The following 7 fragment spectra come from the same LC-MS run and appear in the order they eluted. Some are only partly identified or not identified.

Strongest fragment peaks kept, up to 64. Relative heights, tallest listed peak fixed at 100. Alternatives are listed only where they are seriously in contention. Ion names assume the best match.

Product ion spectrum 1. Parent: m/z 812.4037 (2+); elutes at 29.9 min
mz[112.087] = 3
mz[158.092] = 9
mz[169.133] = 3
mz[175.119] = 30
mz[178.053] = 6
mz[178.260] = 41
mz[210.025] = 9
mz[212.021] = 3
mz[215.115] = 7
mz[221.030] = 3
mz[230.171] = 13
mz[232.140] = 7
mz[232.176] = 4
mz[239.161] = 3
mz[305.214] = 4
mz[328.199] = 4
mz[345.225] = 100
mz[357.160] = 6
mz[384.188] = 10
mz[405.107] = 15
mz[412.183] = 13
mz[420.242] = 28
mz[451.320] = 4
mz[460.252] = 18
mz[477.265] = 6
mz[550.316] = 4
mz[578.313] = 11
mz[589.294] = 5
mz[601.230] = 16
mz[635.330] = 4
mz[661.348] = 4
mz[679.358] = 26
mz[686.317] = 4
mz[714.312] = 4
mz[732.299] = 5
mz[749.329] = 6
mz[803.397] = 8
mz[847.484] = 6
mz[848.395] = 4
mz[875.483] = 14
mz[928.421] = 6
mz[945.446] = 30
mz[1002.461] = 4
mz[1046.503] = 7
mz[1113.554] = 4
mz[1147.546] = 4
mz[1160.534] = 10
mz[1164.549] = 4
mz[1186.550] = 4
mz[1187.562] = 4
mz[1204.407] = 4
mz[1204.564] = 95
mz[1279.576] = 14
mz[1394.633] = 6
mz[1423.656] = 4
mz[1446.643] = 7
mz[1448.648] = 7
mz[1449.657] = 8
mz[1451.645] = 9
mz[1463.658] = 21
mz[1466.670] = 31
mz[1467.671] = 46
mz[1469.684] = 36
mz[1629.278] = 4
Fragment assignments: 175.119: y1 +R | 232.140: y2 +G | 345.225: y3 +I | 460.252: y4 +D | 589.294: y5 +E | 749.329: y6 +C[Carbamidomethyl] | 848.395: y7 +V | 945.446: y8 +P | 1046.503: y9 +T | 1147.546: y10 +T | 1204.564: y11 +G | 420.242: b1 +[TMTpro]-D | 477.265: b2 +G | 578.313: b3 +T | 679.358: b4 +T | 875.483: b6 +PV | 1164.549: b8 +C[Carbamidomethyl]E | 1279.576: b9 +D | 158.092: y1-NH3 | 215.115: y2-NH3 | 328.199: y3-NH3 | 732.299: y6-NH3 | 928.421: y8-NH3 | 1186.550: y11-H2O | 661.348: b4-H2O | 550.316: a3 | 847.484: a6 | 803.397: parent-H2O++ | 357.160: int. PVC[Carbamidomethyl] | 405.107: int. C[Carbamidomethyl]ED | 601.230: int. PVC[Carbamidomethyl]ED | 714.312: int. PVC[Carbamidomethyl]EDI | 112.087: immonium R-NH3 | 305.214: intact tag | 1187.562: y11-H2O 13C
Interpretation: [TMTpro]-DGTTPVC[Carbamidomethyl]EDIGR
P(correct): 0.99
Next best: none
Molecular formula: C60[13C]7H111N17[15N]2O25S; Monoisotopic mass: 1622.7895 Da; Precursor error: +2.1 ppm; Backbone bonds with an ion: 11 of 11; Protein match: Cytochrome b-c1 complex subunit 1, mitochondrial (Uqcrc1, Q9CZ13)

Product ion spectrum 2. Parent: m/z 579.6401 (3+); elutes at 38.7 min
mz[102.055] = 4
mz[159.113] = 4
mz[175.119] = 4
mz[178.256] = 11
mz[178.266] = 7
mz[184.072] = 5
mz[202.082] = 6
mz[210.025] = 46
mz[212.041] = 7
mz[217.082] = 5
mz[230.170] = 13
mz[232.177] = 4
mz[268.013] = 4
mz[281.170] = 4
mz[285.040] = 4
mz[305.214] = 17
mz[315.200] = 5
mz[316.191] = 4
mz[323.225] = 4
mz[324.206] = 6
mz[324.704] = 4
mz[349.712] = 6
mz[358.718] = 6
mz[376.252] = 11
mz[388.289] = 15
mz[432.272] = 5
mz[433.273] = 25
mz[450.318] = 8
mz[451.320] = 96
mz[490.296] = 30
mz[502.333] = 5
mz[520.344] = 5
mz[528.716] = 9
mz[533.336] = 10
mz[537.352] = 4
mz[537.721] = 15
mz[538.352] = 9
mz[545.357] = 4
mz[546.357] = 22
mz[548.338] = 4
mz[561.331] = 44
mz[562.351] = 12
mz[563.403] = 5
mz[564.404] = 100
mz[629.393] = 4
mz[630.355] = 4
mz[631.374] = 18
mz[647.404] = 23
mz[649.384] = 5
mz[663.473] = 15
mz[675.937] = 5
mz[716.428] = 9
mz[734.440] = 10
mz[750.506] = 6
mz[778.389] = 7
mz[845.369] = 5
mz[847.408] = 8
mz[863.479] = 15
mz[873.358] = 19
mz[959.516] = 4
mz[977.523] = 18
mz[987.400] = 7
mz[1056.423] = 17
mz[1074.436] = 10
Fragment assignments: 451.320: y1 +K[TMTpro] | 564.404: y2 +I | 663.473: y3 +V | 750.506: y4 +S | 433.273: b1 +[TMTpro]-Q | 561.331: b2 +Q | 987.400: b6 | 1074.436: b7 +S | 630.355: b3-H2O | 1056.423: b7-H2O | 533.336: a2 | 305.214: intact tag
Interpretation: [TMTpro]-QQSEGDSVIK[TMTpro], carrying a calcium ion in place of two protons (+37.947 Da) at an undetermined site
P(correct): 0.90
Next best: none
Protein match: Thyroid hormone receptor interactor 11 (Trip11, B2RY51)

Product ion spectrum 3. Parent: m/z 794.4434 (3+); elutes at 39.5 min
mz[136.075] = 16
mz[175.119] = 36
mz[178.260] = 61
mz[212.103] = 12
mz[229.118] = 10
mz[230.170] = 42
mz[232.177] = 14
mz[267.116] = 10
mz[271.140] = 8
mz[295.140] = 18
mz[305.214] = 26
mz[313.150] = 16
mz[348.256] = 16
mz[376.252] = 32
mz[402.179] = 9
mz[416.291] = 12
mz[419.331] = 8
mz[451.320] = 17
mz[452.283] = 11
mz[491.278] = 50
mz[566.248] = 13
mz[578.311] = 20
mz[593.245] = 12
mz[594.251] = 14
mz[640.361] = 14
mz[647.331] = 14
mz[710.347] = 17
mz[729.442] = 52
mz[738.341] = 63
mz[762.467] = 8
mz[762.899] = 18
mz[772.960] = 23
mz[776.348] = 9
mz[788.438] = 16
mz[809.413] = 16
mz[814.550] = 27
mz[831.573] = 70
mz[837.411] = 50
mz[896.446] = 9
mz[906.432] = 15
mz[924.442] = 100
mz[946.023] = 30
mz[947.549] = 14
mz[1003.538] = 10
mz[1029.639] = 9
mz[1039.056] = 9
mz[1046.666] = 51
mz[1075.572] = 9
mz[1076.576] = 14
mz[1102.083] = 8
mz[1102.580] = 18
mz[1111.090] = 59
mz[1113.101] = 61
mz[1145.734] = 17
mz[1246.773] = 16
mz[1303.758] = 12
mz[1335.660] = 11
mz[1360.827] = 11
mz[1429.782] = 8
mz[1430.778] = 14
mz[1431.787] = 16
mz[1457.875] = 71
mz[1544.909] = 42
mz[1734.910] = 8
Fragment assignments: none
Interpretation: no peptide assigned

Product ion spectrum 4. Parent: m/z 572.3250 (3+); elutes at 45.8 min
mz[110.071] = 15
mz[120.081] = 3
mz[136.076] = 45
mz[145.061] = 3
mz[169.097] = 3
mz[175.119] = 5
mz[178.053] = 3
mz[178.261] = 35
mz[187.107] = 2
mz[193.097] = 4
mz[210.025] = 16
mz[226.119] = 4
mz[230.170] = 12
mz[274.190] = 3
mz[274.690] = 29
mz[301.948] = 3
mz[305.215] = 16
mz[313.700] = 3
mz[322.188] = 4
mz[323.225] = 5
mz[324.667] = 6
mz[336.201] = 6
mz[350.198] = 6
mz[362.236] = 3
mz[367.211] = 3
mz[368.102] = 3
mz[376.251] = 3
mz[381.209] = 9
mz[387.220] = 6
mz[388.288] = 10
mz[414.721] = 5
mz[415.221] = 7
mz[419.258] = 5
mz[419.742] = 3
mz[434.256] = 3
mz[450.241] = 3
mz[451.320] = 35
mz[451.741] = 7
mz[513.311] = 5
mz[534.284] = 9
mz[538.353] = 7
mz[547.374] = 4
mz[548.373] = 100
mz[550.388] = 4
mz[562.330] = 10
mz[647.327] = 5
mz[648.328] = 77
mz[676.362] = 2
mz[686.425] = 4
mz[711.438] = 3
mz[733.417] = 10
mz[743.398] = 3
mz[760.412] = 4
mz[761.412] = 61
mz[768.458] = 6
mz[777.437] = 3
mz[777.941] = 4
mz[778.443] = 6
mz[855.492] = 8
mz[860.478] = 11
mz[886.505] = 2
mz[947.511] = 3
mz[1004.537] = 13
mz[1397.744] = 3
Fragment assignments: 451.320: y1 +K[TMTpro] | 548.373: y2 +P | 274.690: y2++ | 711.438: y3 +Y | 768.458: y4 +G | 855.492: y5 +S | 362.236: b1 +[TMTpro]-G | 419.258: b2 +G | 534.284: b3 +N[Deamidated] | 648.328: b4 +N | 761.412: b5 +L | 860.478: b6 +V | 947.511: b7 +S | 1004.537: b8 +G | 743.398: b5-H2O | 733.417: a5 | 145.061: int. SG | 169.097: int. VS-H2O | 187.107: int. VS | 136.076: immonium Y | 305.215: intact tag
Interpretation: [TMTpro]-GGN[Deamidated]NLVSGYPK[TMTpro]
P(correct): 0.95
Next best: none
Molecular formula: C64[13C]14H125N15[15N]4O23; Monoisotopic mass: 1713.9547 Da; Precursor error: -0.9 ppm; Backbone bonds with an ion: 10 of 10; Protein match: Hemopexin (Hpx, Q91X72)

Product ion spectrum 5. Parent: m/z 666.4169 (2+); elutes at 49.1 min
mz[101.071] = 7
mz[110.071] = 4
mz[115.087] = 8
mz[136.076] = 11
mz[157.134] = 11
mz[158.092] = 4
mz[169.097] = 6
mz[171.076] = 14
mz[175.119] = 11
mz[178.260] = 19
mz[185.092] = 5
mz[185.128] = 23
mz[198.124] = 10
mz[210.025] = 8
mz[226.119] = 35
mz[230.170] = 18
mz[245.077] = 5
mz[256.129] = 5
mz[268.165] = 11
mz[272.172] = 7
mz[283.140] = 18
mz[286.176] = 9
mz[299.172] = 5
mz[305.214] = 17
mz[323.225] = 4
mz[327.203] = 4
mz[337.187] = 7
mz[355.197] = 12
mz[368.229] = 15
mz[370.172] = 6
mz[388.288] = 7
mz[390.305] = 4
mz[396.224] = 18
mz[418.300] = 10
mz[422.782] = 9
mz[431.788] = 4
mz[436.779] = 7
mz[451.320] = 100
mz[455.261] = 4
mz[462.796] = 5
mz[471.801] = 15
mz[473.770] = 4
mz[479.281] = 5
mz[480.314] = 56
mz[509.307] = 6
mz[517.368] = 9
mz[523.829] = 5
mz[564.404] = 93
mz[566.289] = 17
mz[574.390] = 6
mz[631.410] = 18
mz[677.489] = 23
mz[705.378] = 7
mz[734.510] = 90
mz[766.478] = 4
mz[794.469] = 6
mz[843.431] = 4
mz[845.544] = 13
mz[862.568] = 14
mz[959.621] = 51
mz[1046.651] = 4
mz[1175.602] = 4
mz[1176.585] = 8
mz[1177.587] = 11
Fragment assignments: 451.320: y1 +K[TMTpro] | 564.404: y2 +L | 677.489: y3 +L | 734.510: y4 +G | 862.568: y5 +Q | 431.788: y5++ | 959.621: y6 +P | 480.314: y6++ | 1046.651: y7 +S | 523.829: y7++ | 185.128: b2 +LA | 286.176: b3 +T | 845.544: y5-NH3 | 471.801: y6-NH3++ | 268.165: b3-H2O | 355.197: b4-H2O | 157.134: a2 | 185.092: int. SP | 198.124: int. PQ-CO | 226.119: int. PQ | 283.140: int. PQG | 299.172: int. QGL | 370.172: int. SPQG | 396.224: int. PQGL | 509.307: int. PQGLL | 101.071: immonium Q | 305.214: intact tag
Interpretation: LATSPQGLLK[TMTpro]
P(correct): 0.99
Next best: none
Molecular formula: C54[13C]7H107N13[15N]2O17; Monoisotopic mass: 1330.8145 Da; Precursor error: +3.6 ppm; Backbone bonds with an ion: 8 of 9; Protein match: Laminin subunit alpha-2 (Lama2, Q60675)

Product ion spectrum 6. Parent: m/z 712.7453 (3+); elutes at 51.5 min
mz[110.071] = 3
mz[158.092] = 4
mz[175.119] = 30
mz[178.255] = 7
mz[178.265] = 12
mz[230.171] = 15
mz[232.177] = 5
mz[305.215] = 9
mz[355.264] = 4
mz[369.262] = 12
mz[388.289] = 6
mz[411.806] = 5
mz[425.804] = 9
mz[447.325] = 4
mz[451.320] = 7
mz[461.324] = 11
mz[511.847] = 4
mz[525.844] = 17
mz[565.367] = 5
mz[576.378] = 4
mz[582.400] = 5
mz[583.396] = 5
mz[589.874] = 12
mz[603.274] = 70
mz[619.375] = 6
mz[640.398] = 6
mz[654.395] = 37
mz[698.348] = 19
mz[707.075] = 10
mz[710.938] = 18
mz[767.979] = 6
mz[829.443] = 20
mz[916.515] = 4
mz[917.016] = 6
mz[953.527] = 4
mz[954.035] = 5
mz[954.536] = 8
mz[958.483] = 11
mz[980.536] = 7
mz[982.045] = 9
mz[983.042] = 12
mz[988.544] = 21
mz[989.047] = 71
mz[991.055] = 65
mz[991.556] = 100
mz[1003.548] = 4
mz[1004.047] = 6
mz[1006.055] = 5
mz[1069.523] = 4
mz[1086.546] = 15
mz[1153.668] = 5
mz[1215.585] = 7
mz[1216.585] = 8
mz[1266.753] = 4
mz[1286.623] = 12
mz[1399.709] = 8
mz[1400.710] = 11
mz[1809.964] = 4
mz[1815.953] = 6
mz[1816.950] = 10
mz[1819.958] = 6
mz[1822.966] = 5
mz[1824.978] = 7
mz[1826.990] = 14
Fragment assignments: 175.119: y1 +R | 603.274: y5 | 829.443: y7 +LI | 958.483: y8 +E | 1086.546: y9 +Q | 1215.585: y10 +E | 1286.623: y11 +A | 1399.709: y12 +L | 369.262: b1++ +[TMTpro]-K[TMTpro] | 425.804: b2++ +L | 461.324: b3++ +A | 525.844: b4++ +E | 589.874: b5++ +Q | 654.395: b6++ +E | 710.938: b7++ +L | 158.092: y1-NH3 | 698.348: y6-H2O | 1069.523: y9-NH3 | 707.075: parent-NH3+++ | 305.215: intact tag | 1216.585: y10 13C | 1400.710: y12 13C
Interpretation: [TMTpro]-K[TMTpro]LAEQELIET[Dehydrated]SER
P(correct): 0.30
Next best: [TMTpro]-K[TMTpro]LAEQELIE[Dehydrated]TSER, 0.20; [TMTpro]-K[TMTpro]LAEQELIETSE[Dehydrated]R, 0.20; [TMTpro]-K[TMTpro]LAEQELIETS[Dehydrated]ER, 0.15

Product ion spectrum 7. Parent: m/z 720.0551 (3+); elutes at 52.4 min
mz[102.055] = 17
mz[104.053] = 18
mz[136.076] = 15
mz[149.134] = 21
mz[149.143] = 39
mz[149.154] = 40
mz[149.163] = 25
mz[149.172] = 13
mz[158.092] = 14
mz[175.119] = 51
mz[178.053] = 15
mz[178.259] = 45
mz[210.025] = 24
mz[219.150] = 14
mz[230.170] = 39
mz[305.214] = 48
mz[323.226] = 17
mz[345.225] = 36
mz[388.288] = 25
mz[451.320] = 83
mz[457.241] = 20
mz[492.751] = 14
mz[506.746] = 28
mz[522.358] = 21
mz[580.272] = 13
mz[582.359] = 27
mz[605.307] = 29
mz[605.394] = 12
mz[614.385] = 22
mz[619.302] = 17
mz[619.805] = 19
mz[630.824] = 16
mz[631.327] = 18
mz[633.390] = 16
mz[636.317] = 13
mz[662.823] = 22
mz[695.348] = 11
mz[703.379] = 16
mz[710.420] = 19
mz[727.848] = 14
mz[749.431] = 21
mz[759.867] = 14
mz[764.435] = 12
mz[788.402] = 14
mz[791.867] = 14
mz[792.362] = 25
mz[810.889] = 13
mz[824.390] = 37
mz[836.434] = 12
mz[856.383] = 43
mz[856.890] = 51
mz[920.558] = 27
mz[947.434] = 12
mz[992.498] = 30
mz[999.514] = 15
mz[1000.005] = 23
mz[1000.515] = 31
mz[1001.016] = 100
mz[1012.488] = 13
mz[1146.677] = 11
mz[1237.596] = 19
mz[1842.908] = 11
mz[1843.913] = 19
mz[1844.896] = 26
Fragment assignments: 451.320: y1 +K[TMTpro] | 582.359: y2 +M | 710.420: y3 +Q | 920.558: y5 +PL | 580.272: b2 +[TMTpro]-C[Carbamidomethyl]D | 1012.488: b5 +RFE | 506.746: b5++ | 1237.596: b7 +PQ | 619.302: b7++ | 788.402: b10++ +PLQ | 102.055: immonium E | 104.053: immonium M | 305.214: intact tag | 619.805: b7++ 13C
Interpretation: [TMTpro]-C[Carbamidomethyl]DRFEPQPLQMK[TMTpro] as its M+1 isotope
P(correct): 0.99
Next best: none
Molecular formula: C82[13C]14H155N21[15N]4O26S2; Monoisotopic mass: 2156.1368 Da; Backbone bonds with an ion: 6 of 11; Protein match: Stabilin-1 (Stab1, Q8R4Y4)

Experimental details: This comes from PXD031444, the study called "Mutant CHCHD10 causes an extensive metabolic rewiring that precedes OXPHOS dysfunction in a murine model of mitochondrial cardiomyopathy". The sample derives from Mus musculus. Digestion was done with trypsin. Recorded with HCD fragmentation (instrument: Orbitrap Fusion Lumos).